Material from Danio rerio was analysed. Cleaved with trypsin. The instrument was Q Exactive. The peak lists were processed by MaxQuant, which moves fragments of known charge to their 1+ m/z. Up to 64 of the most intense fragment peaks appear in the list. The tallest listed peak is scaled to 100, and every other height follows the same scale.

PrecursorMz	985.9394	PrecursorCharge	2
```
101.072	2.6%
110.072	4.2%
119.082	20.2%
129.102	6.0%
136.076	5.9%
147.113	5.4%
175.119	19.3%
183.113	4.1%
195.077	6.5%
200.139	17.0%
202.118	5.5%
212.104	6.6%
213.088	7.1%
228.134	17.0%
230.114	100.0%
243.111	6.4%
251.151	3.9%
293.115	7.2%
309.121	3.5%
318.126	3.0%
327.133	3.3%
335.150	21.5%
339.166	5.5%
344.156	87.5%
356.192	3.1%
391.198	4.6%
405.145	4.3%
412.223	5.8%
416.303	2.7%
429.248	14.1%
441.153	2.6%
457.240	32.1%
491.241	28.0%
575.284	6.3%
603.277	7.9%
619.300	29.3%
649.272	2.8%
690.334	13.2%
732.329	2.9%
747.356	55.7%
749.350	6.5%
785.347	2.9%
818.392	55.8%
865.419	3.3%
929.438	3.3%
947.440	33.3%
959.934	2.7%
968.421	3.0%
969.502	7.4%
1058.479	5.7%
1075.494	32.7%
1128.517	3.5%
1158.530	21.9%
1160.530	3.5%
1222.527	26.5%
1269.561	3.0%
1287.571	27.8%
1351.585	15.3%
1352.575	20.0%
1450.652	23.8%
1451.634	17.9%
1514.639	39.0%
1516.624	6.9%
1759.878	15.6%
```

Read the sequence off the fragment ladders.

Neutral mass 1969.864 Da (precursor m/z 985.9394, 2+).

y ladder (C-terminus first), start = water + proton (19.018):
y1 175.119: +156.101 = R
y2 335.150: +160.031 = C(+57.02)
y 491.241: +156.091 = perhaps R, or G + V (order unknown)
y 619.300: +128.059 = Q
y 690.334: +71.034 = A
y 747.356: +57.022 = G
y 818.392: +71.036 = A
y 947.440: +129.048 = E
y 1075.494: +128.054 = Q
y 1222.527: +147.033 = M(+15.99)
y 1351.585: +129.058 = E
y 1514.639: +163.054 = Y
End of the y ladder to MH+: 456.23 = a stretch that the mass alone does not identify

b series, read from the N-terminus, beginning at a proton (1.007):
b2 230.114: +229.107 = perhaps Q + T (order unknown)
b3 344.156: +114.042 = N
b4 457.240: +113.084 = L/I
b6 749.350: +292.110 = perhaps E + Y (order unknown)
b 1352.575: +603.225 = a stretch that the mass alone does not identify

What the steps support is <229.107>NLYEM[+15.9949]QEAGAQ<156.091>C[+57.0215]R; they leave the rest open. Read L as L or I.

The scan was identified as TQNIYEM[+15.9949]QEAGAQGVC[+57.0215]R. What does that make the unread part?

TQ accounts for the 229.107 gap (calc. 229.106).
GV accounts for the 156.091 gap (calc. 156.090).
Calculated mass 1969.862 Da; observed 1969.864 Da.

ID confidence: very high, 99%
Interpreted peaks:
Q immonium: 101.072
Y immonium: 136.076
y1: 175.119
internal-NI-CO: 200.139
a2: 202.118
b2-H2O: 212.104
b2-NH3: 213.088
internal-NI: 228.134
b2: 230.114
internal-QN: 243.111
internal-YE: 293.115
y2-NH3: 318.126
b3-NH3: 327.133
y2: 335.150
b3: 344.156
internal-QNI: 356.192
internal-NIY: 391.198
internal-EM[+15.9949]Q: 405.145
a4: 429.248
b4: 457.240
y4: 491.241
b5-NH3: 603.277
y5: 619.300
y6: 690.334
b6-NH3: 732.329
y7: 747.356
b6: 749.350
y8: 818.392
y9-H2O: 929.438
y9: 947.440
y10-NH3: 1058.479
y10: 1075.494
y11-CH4SO: 1158.530
y11: 1222.527
y12-CH4SO: 1287.571
y12: 1351.585
b12: 1352.575
y13: 1514.639